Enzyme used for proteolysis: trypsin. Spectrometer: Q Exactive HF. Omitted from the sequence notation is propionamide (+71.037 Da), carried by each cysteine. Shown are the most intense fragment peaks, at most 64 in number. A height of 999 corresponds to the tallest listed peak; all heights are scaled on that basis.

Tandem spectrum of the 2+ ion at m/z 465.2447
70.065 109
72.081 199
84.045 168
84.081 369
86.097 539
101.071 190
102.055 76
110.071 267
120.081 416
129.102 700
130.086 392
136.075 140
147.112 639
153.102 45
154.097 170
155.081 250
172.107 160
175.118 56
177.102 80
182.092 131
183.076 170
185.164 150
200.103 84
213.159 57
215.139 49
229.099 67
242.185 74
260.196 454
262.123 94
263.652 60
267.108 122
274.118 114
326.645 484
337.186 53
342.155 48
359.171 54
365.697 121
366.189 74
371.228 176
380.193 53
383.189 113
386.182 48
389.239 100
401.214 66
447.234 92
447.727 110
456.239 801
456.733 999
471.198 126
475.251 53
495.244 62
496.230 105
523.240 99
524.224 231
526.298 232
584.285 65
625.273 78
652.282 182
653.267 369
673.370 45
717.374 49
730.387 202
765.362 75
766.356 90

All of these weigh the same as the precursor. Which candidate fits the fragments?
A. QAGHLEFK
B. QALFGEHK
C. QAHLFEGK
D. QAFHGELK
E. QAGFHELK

E, namely QAGFHELK. Matching the b and y ions to the spectrum gives 7 for A, 5 for B, 5 for C, 7 for D and 11 for E.

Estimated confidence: 99%
Peak identities:
84.045 → immonium E-H2O
84.081 → immonium K-NH3
86.097 → immonium L/I
101.071 → a(1)
102.055 → immonium E
110.071 → immonium H
120.081 → immonium F
129.102 → y(1)-H2O
130.086 → y(1)-NH3
147.112 → y(1)
172.107 → a(2)
182.092 → b(2)-H2O
183.076 → b(2)-NH3
200.103 → b(2)
242.185 → y(2)-H2O
260.196 → y(2)
262.123 → b(5)-H2O²⁺
263.652 → y(4)²⁺
267.108 → HE internal
326.645 → b(6)-H2O²⁺
337.186 → y(5)²⁺
342.155 → GFH internal
365.697 → y(6)²⁺
371.228 → y(3)-H2O
380.193 → HEL internal
383.189 → b(7)-H2O²⁺
386.182 → b(4)-H2O
389.239 → y(3)
401.214 → y(7)²⁺
456.239 → prec-H2O²⁺
456.733 → prec-NH3²⁺
471.198 → GFHE internal
523.240 → b(5)-H2O
524.224 → b(5)-NH3
526.298 → y(4)
652.282 → b(6)-H2O
653.267 → b(6)-NH3
673.370 → y(5)
730.387 → y(6)
765.362 → b(7)-H2O
766.356 → b(7)-NH3